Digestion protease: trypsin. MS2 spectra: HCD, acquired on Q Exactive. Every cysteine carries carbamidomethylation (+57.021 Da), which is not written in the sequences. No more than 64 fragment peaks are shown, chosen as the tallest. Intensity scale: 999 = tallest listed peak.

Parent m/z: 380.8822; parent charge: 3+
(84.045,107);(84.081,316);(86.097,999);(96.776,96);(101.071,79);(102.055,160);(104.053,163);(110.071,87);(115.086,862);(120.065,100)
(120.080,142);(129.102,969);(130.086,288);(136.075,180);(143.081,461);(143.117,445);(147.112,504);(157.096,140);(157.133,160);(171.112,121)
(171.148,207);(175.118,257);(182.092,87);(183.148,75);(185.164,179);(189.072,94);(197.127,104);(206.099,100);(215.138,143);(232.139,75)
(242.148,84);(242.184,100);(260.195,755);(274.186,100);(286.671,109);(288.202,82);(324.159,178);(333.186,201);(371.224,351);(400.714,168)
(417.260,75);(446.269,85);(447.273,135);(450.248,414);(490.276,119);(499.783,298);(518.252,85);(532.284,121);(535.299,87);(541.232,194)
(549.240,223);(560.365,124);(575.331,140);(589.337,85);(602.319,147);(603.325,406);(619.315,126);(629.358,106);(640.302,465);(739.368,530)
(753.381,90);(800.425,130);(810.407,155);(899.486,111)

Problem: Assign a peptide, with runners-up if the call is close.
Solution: AAVVGRPDDLK [near certain, 99%]

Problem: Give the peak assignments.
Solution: y(1) at 147.112, y(2) at 260.195, y(7) at 800.425, y(7)²⁺ at 400.714, y(8) at 899.486, y(8)²⁺ at 450.248, y(9)²⁺ at 499.783, y(10)²⁺ at 535.299, b(2) at 143.081, b(3) at 242.148, y(1)-H2O at 129.102, y(1)-NH3 at 130.086, y(2)-H2O at 242.184, a(2) at 115.086, imm(K-NH3) at 84.081, imm(L/I) at 86.097

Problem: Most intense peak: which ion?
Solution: At m/z 86.097: imm(L/I), corresponding to the immonium ion of leucine or isoleucine.

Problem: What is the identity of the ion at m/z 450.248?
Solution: The signal at m/z 450.248 corresponds to y(8)²⁺, namely the last 8 residues (VGRPDDLK), charge 2+.